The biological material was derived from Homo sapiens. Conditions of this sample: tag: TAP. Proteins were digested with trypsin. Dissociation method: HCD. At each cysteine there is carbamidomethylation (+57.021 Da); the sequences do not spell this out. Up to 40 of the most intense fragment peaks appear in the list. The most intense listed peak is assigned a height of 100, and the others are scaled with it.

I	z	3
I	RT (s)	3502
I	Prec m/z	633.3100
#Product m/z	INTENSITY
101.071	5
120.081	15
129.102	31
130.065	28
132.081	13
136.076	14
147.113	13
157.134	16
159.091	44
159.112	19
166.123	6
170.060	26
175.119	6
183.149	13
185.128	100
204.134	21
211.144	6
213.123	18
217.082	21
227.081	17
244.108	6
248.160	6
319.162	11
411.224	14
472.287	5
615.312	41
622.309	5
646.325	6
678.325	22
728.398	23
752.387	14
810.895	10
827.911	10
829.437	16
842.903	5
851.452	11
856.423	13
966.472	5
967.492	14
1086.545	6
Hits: {"WGPLKDN(+0.98)EQTIGFYTK": "favoured, 80%", "WGPLKDNEQ(+0.98)TIGFYTK": "outside chance, 5%"}
The doubt is over which residue is modified.
Taxon: Homo sapiens
Precursor neutral mass: 1896.908 Da
Fragment annotation for the first candidate:
  147.11 y1
  248.16 y2
  411.22 y3
  615.31 y5
  728.40 y6
  829.44 y7
  1086.55 y9
  827.91 y14^2
  856.42 y15^2
  244.11 b2
  129.10 y1-H2O
  101.07 immonium Q
  120.08 immonium F
  136.08 immonium Y
  159.09 immonium W